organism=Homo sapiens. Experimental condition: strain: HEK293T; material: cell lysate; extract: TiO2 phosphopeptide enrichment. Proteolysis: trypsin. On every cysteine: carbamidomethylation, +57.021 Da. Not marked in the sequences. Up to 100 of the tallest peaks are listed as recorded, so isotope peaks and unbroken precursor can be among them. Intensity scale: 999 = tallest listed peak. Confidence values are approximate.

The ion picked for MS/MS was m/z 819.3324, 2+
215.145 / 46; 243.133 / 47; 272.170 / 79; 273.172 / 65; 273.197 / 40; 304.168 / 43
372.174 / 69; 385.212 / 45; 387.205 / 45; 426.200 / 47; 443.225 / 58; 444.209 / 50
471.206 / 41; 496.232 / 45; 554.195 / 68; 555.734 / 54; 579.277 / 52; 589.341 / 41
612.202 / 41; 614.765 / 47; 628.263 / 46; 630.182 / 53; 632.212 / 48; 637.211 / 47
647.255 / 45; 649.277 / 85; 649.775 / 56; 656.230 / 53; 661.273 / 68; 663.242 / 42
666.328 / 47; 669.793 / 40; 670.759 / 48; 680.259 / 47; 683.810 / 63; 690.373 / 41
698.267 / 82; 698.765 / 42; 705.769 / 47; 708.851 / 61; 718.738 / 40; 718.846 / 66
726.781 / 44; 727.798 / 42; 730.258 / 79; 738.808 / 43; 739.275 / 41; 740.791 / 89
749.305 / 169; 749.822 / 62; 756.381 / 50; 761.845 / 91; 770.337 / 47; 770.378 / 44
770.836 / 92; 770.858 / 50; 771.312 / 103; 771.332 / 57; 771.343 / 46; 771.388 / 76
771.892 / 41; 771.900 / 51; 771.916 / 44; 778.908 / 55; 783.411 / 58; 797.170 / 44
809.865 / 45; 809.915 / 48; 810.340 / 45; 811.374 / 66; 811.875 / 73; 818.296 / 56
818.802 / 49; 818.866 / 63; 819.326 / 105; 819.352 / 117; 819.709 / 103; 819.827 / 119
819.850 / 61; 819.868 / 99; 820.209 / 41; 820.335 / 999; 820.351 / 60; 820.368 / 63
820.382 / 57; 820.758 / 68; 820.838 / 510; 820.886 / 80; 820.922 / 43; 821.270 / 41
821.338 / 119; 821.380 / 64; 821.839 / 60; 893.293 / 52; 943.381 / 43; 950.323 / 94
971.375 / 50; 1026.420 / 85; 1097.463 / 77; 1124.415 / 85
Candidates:
* EIAEAY[Phospho]DVLS[Phospho]DPR (prob. 0.99)
PTMs: phosphorylation on Y6 and phosphorylation on S10 | Elemental formula: C64H102N16O30P2 | Cleavages seen: 6 of 12 | Source protein: DnaJ homolog subfamily B member 1 (DNAJB1, P25685) | Organism: Homo sapiens | Neutral mass: 1636.650 Da | Order taken from the database: E1-I2, A3-A5, Y6-V8, P12-R13
Peak annotations: 272.170 = y2+, 387.205 = y3+, 554.195 = y4+, 1124.415 = y8+, 698.267 = y11++, 243.133 = b2+, 971.375 = b8+, 649.277 = y5-H2O+, 1026.420 = y8-H3PO4+, 1097.463 = y9-H3PO4+, 496.232 = b5-H2O+, 739.275 = b6-H2O+, 943.381 = a8+, 770.337 = prec-H3PO4++, 819.326 = prec++, 698.765 = y11++ isotope, 819.827 = prec++ isotope